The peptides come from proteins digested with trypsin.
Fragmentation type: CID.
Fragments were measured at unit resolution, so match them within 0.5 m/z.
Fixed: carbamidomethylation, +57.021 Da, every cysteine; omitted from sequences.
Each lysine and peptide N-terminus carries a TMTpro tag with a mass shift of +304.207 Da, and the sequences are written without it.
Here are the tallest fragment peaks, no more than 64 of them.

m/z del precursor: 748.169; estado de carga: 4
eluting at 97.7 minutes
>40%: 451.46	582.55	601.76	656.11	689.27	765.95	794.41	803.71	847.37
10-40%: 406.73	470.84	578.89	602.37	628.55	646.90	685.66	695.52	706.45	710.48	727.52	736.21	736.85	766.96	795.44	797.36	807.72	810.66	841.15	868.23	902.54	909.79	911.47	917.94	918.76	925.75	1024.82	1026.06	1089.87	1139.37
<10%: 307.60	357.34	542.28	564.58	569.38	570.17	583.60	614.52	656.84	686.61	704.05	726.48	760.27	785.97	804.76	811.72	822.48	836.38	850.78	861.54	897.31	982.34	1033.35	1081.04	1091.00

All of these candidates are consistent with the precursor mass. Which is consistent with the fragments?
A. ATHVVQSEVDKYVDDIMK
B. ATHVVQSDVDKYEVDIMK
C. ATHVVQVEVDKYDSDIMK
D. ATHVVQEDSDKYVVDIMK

Option: A; peptide: ATHVVQSEVDKYVDDIMK. Matched b and y ions: 29 for A, 21 for B, 21 for C and 19 for D.

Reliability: very high
Labelled peaks: 357.34 [b4++] | 451.46 [y1] | 470.84 [b6++] | 564.58 [y2-H2O] | 578.89 [b8++] | 582.55 [y2] | 583.60 [y2 iso1] | 614.52 [b3] | 628.55 [b9++] | 689.27 [b13+++] | 695.52 [y3] | 765.95 [b15+++] | 803.71 [b16+++] | 810.66 [y4] | 811.72 [y4 iso1] | 847.37 [b17+++] | 868.23 [y9++] | 917.94 [y10++] | 925.75 [y5] | 982.34 [y11++] | 1024.82 [y6] | 1033.35 [b13++] | 1089.87 [y13++] | 1139.37 [y14++ or b15-H2O++]